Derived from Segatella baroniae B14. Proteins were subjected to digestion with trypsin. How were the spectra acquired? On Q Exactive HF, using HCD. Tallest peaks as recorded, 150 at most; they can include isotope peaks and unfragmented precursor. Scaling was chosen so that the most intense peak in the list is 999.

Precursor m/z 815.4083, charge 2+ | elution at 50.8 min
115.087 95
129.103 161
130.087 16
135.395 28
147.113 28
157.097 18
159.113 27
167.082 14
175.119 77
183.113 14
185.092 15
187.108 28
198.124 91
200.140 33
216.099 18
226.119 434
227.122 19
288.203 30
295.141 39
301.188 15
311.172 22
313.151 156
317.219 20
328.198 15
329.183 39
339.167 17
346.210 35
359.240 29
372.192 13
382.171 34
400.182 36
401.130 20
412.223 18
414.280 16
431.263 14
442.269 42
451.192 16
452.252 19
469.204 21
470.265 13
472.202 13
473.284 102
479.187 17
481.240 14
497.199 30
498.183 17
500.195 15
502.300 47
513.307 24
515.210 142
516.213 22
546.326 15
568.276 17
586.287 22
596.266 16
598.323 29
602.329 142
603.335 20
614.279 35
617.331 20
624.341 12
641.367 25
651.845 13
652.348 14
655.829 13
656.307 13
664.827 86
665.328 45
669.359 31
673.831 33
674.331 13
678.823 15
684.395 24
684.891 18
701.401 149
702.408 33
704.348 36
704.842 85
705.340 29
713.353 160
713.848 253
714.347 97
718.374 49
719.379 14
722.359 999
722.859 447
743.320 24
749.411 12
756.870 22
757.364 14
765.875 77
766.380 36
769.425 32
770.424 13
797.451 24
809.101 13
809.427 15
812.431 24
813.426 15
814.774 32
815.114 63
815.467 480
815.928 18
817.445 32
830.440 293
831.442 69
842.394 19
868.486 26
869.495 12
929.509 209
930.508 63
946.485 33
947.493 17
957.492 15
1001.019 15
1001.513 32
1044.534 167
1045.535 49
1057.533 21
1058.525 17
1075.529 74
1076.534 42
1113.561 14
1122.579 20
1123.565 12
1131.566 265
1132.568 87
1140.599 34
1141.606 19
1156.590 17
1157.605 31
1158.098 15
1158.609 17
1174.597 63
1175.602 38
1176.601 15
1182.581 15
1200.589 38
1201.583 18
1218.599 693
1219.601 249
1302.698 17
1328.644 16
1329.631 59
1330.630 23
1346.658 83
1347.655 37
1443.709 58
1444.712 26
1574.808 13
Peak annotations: 175.119 = y1, 288.203 = y2, 359.240 = y3, 473.284 = y4, 602.329 = y5, 701.401 = y6, 830.440 = y7, 929.509 = y8, 1044.534 = y9, 1131.566 = y10, 1218.599 = y11, 1346.658 = y12, 673.831 = y12++, 1443.709 = y13, 722.359 = y13++, 765.875 = y14++, 187.108 = b2, 412.223 = b4, 586.287 = b6, 812.431 = y7-H2O, 1113.561 = y10-H2O, 1200.589 = y11-H2O, 1328.644 = y12-H2O, 1329.631 = y12-NH3, 664.827 = y12-H2O++, 713.353 = y13-H2O++, 713.848 = y13-NH3++, 756.870 = y14-H2O++, 481.240 = b5-H2O, 568.276 = b6-H2O, 159.113 = a2, 157.097 = int(SP-CO), 167.082 = int(SP-H2O), 185.092 = int(SP), 198.124 = int(PQ-CO), 216.099 = int(QS), 226.119 = int(PQ), 295.141 = int(SPQ-H2O), 313.151 = int(SPQ), 400.182 = int(SPQS), 472.202 = int(EVEN), 515.210 = int(PQSSD), 614.279 = int(PQSSDV), 227.122 = int(PQ) 13C, 516.213 = int(PQSSD) 13C, 603.335 = y5 13C, 665.328 = y12-H2O++ 13C, 674.331 = y12++ 13C, 702.408 = y6 13C, 714.347 = y13-NH3++ 13C, 722.859 = y13++ 13C, 766.380 = y14++ 13C, 831.442 = y7 13C, 930.508 = y8 13C, 1045.535 = y9 13C, 1132.568 = y10 13C, 1201.583 = y11-H2O 13C, 1219.601 = y11 13C, 1330.630 = y12-NH3 13C, 1347.655 = y12 13C, 1444.712 = y13 13C
First choice: VSPQSSDVEVENAIR (confidence 99%)
Chemical formula: C67H112N20O27
Theoretical neutral mass: 1628.8006 Da
Error: +0.9 ppm
Intensity explained: 70%
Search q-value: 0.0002
Protein match: Multifunctional fusion protein (secD, D8DT26)
Residues the ladder does not order: none